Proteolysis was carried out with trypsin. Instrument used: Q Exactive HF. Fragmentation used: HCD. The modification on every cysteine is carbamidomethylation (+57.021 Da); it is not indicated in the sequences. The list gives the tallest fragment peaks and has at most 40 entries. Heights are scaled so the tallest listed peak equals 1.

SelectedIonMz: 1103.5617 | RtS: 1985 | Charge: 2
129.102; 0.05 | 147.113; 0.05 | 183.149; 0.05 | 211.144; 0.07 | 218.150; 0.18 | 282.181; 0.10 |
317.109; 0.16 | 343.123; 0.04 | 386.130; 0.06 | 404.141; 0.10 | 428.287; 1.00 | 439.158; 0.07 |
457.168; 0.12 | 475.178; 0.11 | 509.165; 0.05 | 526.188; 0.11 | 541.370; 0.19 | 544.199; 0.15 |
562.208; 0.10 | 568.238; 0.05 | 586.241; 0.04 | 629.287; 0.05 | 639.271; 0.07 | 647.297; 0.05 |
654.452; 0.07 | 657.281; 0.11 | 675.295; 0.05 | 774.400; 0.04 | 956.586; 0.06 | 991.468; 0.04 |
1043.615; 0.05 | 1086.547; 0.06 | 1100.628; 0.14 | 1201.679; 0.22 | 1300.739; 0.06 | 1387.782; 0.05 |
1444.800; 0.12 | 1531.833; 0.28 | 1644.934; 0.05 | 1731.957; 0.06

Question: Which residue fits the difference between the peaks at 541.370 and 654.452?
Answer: The distance between the peaks is 113.082, which fits the residue mass of leucine or isoleucine (L/I), 113.084.

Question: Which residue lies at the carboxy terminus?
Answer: It is lysine (K).

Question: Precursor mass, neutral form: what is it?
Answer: 2205.109 Da. Working: subtract the proton mass 1.00728 from the m/z, then multiply by 2.

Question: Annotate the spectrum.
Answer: y1 at 147.113, y2 at 218.150, y4 at 428.287, y5 at 541.370, y6 at 654.452, y10 at 956.586, y11 at 1043.615, y12 at 1100.628, y13 at 1201.679, y14 at 1300.739, y15 at 1387.782, y16 at 1444.800, y17 at 1531.833, y19 at 1731.957, b4 at 317.109, b5 at 404.141, b6 at 475.178, b7 at 562.208, b8 at 675.295, y1-H2O at 129.102, b5-H2O at 386.130, b6-H2O at 457.168, b7-H2O at 544.199, b8-H2O at 657.281, a8 at 647.297, internal-LP-CO at 183.149, internal-LP at 211.144, internal-PLA at 282.181

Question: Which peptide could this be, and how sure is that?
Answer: SGGDSASISGSVTGSGSSALLPLAK
Confidence in the match: 99%

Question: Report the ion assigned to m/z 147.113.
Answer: Ion: y1. m/z: 147.113. Corresponds to the last residue (K), charge 1+.